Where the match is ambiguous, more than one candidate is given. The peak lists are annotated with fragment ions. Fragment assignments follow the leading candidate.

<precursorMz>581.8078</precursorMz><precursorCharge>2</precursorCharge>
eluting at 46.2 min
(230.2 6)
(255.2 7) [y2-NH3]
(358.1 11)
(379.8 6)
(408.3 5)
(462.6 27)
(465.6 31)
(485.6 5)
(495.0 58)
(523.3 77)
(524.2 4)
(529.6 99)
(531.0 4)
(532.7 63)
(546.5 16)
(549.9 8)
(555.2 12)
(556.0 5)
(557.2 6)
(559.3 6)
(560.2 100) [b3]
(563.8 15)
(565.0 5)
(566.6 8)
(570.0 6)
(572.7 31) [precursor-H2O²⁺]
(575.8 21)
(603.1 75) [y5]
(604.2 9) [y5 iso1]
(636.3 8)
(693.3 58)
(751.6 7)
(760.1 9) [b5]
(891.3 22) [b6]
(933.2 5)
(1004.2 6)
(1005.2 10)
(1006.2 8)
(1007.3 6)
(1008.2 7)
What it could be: {"[TMT6plex]-SQDSLMPR": 0.90}
Modifications: a TMT 6/10/11-plex tag on the N-terminus
Chemical formula: C45[13C]4H84N13[15N]O16S
Matched intensity: 29%
Backbone bonds with an ion: 3 of 7
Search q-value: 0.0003
Source protein: Zinc finger protein 512B (Zfp512b, B7ZCR6)
Residues: 801-808
Observed mass: 1161.601 Da
Order taken from the database: S1-D3, S4-L5, P7-R8

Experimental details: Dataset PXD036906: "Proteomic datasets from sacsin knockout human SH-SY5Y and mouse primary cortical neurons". The sample was sourced from Mus musculus. The peptides come from proteins digested with trypsin. Fragmentation was carried out by CID. Fragment m/z values are accurate only to about 0.5.